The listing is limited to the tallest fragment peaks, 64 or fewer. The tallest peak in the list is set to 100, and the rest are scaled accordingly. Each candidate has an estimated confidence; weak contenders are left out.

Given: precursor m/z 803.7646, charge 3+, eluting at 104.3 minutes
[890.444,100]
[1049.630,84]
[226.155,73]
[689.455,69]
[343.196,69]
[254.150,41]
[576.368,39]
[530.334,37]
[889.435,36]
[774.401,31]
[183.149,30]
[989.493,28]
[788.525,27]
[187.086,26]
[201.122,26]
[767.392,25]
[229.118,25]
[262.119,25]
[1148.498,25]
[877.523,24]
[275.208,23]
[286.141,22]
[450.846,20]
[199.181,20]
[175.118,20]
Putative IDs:
1. GPVMNYQDKDLVNFVLTSLKK: strong
Modified residues: none | Formula: C109H177N27O32S | Calculated monoisotopic mass: 2408.2774 Da | Intensity explained: 48% | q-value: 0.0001 | Neutral mass: 2408.272 Da | Order not fixed by the main ion series: G1-V3, M4-D10, L11-V12, N13-F14, T17-L19
Identified fragments: 275.208 y2; 576.368 y5; 689.455 y6; 788.525 y7; 1049.630 y9; 254.150 b3; 1148.498 b10; 226.155 a3; 201.122 int(SL); 229.118 int(DL); 262.119 int(NF)

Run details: Sample organism: Streptococcus mutans serotype C. Sample conditions: material: cytoplasmic membrane; medium: Terleckyj defined medium; genotype: srtA deletion. Proteins were subjected to digestion with trypsin. MS used: Q Exactive HF.